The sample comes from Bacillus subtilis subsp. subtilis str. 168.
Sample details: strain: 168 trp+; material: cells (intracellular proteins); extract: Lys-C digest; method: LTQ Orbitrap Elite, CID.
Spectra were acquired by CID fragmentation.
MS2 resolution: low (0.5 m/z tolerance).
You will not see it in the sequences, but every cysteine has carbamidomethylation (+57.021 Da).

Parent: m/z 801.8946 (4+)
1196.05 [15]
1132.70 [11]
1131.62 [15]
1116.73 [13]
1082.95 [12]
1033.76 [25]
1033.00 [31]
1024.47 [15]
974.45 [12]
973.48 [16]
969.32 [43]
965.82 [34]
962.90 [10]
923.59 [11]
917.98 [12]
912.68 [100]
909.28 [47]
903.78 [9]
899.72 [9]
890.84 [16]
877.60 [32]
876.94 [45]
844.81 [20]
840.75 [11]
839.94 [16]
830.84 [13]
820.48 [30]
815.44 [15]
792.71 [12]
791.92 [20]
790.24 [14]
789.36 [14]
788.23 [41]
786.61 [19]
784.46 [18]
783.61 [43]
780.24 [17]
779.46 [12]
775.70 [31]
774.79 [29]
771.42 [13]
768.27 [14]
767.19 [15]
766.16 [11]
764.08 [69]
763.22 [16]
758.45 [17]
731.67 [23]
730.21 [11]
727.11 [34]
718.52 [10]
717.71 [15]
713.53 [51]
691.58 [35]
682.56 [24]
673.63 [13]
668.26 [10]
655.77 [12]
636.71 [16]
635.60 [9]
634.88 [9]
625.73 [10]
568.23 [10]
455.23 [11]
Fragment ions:
  713.53 y12++
  764.08 y13++
  820.48 y14++
  876.94 y15++
  912.68 y16++
  969.32 y17++
  1033.00 y18++
  1082.95 y19++
  455.23 b4+
  815.44 b8+
  634.88 b12++
  691.58 b13++
  727.11 b14++
  783.61 b15++
  839.94 b16++
  890.84 b17++
ID: THESDTGSPEVQIAILTDSINNLNEHLRT
Certainty: 90%
PTMs: none
Formula: C134H218N40O51
Cleavages seen: 10 of 28
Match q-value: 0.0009
Source protein: Small ribosomal subunit protein uS15 (rpsO, P21473)
Location: 17-45